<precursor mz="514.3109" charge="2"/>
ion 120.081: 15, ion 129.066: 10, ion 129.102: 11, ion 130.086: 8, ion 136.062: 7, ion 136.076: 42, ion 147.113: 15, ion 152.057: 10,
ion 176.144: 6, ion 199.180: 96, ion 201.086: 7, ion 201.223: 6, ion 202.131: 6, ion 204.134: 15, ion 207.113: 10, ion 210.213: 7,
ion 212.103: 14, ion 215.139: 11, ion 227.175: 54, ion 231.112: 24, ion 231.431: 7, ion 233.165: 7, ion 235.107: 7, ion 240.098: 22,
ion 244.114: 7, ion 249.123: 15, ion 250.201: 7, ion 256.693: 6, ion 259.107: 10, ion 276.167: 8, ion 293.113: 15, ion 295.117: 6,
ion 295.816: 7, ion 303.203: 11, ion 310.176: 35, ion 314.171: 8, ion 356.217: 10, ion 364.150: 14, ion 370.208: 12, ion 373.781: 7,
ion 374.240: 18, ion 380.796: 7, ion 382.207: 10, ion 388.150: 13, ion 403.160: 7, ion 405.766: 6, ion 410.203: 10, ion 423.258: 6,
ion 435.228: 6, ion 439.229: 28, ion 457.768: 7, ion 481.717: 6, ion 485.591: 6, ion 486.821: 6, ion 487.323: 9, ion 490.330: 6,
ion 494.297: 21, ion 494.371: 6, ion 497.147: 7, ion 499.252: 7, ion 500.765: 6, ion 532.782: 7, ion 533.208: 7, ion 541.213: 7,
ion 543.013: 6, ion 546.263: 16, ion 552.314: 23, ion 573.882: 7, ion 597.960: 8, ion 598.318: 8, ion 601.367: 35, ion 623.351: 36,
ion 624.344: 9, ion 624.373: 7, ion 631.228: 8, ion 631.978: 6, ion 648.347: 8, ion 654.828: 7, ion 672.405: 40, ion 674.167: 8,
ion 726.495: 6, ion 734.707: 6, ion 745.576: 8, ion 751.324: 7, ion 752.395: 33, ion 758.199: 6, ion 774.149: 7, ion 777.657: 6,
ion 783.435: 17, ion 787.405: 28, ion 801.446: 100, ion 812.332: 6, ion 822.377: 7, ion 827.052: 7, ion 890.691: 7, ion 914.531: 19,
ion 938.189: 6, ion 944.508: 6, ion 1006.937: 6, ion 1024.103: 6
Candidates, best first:
#1 LLEAGGIAVGK (very strong, 99%)
Elemental formula: C46H82N12O14
Monoisotopic mass: 1026.6073 Da
Mass error: -0.1 ppm
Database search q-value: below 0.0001
Source protein: Uncharacterized protein (CHLRE_08g360100v5, A8JGG5)
Protein positions: 106-116
Protein's organism: Chlamydomonas reinhardtii
Precursor neutral mass: 1026.607 Da
Order not shown by the fragments: none
Assigned peaks:
| m/z | ion |
|---|---|
| 147.113 | y1 |
| 204.134 | y2 |
| 303.203 | y3 |
| 374.240 | y4 |
| 487.323 | y5 |
| 601.367 | y7 |
| 672.405 | y8 |
| 801.446 | y9 |
| 914.531 | y10 |
| 457.768 | y10 2+ |
| 227.175 | b2 |
| 356.217 | b3 |
| 129.102 | y1-H2O |
| 130.086 | y1-NH3 |
| 783.435 | y9-H2O |
| 199.180 | a2 |
| 314.171 | int(LEA) |

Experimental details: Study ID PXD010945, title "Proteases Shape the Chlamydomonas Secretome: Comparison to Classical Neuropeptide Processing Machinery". Species sampled: Chlamydomonas reinhardtii. Conditions of this sample: material: soluble secretome of mating gametes; extract: SDS-PAGE gel slice, tryptic digest. Proteolysis was carried out with trypsin. The peptides were measured on Orbitrap Fusion.